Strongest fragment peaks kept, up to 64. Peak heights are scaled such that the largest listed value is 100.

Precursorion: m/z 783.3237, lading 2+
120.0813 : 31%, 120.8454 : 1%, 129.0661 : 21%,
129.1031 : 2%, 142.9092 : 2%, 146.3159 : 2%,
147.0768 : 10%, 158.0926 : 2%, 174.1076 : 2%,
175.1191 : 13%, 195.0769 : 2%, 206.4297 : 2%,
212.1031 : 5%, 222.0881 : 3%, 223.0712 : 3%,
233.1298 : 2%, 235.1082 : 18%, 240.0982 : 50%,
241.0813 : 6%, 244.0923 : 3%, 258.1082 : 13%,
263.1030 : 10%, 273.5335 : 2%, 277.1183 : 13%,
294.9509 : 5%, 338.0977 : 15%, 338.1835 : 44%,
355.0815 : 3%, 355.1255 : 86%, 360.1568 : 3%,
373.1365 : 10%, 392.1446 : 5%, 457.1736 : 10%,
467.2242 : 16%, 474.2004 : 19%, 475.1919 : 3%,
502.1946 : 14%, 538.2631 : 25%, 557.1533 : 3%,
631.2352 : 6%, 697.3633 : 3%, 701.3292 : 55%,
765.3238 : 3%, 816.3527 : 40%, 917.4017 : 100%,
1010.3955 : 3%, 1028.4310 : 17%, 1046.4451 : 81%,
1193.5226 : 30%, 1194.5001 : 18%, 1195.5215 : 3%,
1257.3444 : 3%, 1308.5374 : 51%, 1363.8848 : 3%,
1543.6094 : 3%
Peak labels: 175.1191 [y1 +R]; 338.1835 [y2 +Y]; 467.2242 [y3 +E]; 538.2631 [y4 +A]; 701.3292 [y5 +Y]; 816.3527 [y6 +D]; 917.4017 [y7 +T]; 1046.4451 [y8 +E]; 1193.5226 [y9 +F]; 1308.5374 [y10 +D]; 258.1082 [b2 +EQ]; 373.1365 [b3 +D]; 158.0926 [y1-NH3]; 1028.4310 [y8-H2O]; 240.0982 [b2-H2O]; 241.0813 [b2-NH3]; 355.1255 [b3-H2O]; 502.1946 [b4-H2O]; 631.2352 [b5-H2O]; 235.1082 [int YA]; 244.0923 [int QD]; 263.1030 [int DF]; 277.1183 [int FE]; 392.1446 [int DFE]; 120.0813 [imm F]
Peptide: EQDFETDYAEYR [99%]
Modified residues: none
Monoisotopic mass: 1564.6318 Da
Backbone bonds with an ion: 10 of 11
Taxon: Homo sapiens
Precursor neutral mass: 1564.633 Da
Order taken from the database: E1-Q2

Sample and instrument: The specimen is from Homo sapiens. MS2 fragmentation method: HCD.